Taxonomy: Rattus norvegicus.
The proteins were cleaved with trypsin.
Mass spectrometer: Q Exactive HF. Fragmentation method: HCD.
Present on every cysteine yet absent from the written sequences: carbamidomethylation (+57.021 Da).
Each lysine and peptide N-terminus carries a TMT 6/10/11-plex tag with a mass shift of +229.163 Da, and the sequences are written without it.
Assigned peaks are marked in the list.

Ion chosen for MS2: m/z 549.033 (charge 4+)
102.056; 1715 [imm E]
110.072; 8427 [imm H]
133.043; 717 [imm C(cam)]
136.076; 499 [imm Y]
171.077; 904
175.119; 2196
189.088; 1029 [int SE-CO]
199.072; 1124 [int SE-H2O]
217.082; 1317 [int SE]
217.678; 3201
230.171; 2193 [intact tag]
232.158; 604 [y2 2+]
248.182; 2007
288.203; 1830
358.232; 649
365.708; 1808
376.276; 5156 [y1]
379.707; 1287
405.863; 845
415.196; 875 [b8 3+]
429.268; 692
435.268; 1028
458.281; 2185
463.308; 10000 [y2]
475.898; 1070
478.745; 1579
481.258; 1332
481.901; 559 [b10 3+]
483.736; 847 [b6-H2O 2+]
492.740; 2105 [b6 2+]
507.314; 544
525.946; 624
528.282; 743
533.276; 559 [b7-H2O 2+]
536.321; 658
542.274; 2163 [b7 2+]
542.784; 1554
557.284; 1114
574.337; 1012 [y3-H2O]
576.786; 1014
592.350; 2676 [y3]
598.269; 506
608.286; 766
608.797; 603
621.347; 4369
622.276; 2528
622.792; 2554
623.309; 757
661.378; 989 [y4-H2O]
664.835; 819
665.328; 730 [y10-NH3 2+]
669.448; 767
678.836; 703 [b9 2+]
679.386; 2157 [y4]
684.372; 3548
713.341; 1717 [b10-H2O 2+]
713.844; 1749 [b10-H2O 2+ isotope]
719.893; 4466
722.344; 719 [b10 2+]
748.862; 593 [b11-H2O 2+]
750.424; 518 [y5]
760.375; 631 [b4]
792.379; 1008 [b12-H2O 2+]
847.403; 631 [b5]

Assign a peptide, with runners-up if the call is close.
{"EYTHSHVCISASESK": "99%"}

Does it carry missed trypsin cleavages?
It has none.